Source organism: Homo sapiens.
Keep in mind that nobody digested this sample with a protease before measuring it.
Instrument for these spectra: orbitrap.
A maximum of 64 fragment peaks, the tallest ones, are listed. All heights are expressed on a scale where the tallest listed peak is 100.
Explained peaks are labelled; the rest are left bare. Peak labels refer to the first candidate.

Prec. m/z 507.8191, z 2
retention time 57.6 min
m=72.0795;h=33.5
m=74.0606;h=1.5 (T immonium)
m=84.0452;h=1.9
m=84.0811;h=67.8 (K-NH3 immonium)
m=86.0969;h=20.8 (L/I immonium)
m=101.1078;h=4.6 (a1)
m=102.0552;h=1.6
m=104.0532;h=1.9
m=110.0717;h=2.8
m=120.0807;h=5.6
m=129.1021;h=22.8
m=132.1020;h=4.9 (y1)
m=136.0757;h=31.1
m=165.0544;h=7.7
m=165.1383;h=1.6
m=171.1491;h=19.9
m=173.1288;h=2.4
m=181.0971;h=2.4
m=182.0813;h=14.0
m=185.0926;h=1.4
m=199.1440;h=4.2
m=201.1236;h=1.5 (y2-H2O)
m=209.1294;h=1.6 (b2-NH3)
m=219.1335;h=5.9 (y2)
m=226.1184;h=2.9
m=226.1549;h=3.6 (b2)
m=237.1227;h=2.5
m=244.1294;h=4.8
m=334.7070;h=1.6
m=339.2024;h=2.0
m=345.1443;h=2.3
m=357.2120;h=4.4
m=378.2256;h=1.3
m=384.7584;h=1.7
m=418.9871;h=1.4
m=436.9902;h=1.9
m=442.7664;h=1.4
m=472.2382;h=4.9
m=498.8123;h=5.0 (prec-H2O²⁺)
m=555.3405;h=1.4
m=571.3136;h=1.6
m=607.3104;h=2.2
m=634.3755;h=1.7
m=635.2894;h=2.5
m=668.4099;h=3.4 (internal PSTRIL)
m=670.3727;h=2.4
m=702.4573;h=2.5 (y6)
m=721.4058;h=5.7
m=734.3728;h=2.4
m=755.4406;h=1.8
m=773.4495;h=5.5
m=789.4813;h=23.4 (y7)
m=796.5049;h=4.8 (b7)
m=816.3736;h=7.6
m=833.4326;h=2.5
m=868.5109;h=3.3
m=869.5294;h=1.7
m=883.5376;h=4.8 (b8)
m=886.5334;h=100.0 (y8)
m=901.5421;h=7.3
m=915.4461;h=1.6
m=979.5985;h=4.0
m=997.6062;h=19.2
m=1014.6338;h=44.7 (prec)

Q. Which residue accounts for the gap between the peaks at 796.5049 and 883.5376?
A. Spacing 87.0327 -> serine (S), residue mass 87.0320.

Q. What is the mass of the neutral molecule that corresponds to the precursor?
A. The calculation (m/z − 1.00728) × 2 returns 1013.624 Da.

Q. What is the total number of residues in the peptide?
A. Its length is 9 residues.

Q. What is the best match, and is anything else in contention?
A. KPSTRILSI - confident

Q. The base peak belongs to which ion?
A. m/z 886.5334: y8, the last 8 residues (PSTRILSI), charge 1+.

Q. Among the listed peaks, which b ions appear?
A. b2, b7 and b8.

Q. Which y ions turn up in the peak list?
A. y1, y2, y6, y7 and y8.